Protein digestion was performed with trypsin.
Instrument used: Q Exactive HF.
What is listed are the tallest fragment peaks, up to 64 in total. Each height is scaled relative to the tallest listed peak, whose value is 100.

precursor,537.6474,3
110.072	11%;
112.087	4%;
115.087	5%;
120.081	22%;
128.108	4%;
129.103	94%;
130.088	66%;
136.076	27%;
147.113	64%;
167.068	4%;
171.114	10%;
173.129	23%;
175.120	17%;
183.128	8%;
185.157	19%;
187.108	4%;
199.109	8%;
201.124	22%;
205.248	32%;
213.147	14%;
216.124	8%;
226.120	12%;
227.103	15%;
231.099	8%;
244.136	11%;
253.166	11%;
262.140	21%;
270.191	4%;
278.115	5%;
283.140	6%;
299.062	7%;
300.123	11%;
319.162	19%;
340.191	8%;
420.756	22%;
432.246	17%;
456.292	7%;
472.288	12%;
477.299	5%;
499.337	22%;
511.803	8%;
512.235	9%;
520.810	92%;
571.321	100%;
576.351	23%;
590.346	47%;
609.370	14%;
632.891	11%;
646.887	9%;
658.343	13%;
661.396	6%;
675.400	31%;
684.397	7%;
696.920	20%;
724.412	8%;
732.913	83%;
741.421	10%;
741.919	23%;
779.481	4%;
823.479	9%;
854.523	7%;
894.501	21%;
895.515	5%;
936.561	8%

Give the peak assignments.
147.113 [y1 +K], 262.140 [y2 +D], 319.162 [y3 +G], 432.246 [y4 +L], 658.343 [y6 +PE], 520.810 [y9++ +LRI], 201.124 [b2 +VT], 456.292 [b4 +VR], 571.321 [b5 +D], 420.756 [b7++ +LR], 477.299 [b8++ +I], 590.346 [b10++ +PE], 646.887 [b11++ +L], 675.400 [b12++ +G], 732.913 [b13++ +D], 129.103 [y1-H2O], 130.088 [y1-NH3], 511.803 [y9-H2O++], 823.479 [b7-NH3], 936.561 [b8-NH3], 173.129 [a2], 171.114 [int(LG)], 199.109 [int(PE-CO)], 227.103 [int(PE)], 270.191 [int(LR)], 512.235 [int(PELGD)], 112.087 [imm R-NH3]

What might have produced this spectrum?
VTVRDLRIPELGDK
Probability: 99%
Alternative assignments: none close

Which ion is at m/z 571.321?
At m/z 571.321 the ion is b5, which denotes the first 5 residues (VTVRD), charge 1+.

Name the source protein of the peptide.
DNA-directed RNA polymerase subunit beta (PF1564, Q8U0M3), residues 862 to 875.

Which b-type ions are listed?
b2, b4, b5, b7, b8, b10, b11, b12 and b13.